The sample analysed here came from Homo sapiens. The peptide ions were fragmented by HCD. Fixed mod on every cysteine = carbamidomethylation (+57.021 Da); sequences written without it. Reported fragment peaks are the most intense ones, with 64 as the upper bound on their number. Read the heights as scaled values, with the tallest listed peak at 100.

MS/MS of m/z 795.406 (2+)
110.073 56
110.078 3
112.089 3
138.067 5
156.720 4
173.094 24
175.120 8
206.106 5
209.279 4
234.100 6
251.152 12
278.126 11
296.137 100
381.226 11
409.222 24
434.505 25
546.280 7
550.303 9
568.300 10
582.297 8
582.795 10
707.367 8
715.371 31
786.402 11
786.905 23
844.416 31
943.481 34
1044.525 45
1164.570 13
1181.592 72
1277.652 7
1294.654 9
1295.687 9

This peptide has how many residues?
Residues: 13.

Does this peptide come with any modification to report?
No, there is none to report.

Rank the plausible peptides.
TGHLHTVEFHQQR
Probability: 0.99

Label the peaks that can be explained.
110.073 is immonium H; 112.089 is immonium R-NH3; 175.120 is y(1); 251.152 is internal HL; 278.126 is b(3)-H2O; 296.137 is b(3); 381.226 is a(4); 409.222 is b(4); 546.280 is b(5); 568.300 is y(4); 582.297 is y(9)-H2O(2+); 582.795 is y(9)-H2O(2+)+i; 707.367 is y(11)-H2O(2+); 715.371 is y(5); 786.402 is prec-H2O(2+); 844.416 is y(6); 943.481 is y(7); 1044.525 is y(8); 1164.570 is y(9)-NH3; 1181.592 is y(9); 1277.652 is y(10)-NH3

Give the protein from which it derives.
tRNA (adenine(58)-N(1))-methyltransferase catalytic subunit TRMT61A (TRMT61A, Q96FX7), residues 128 to 140.

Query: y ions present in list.
y1, y4, y5, y6, y7, y8 and y9.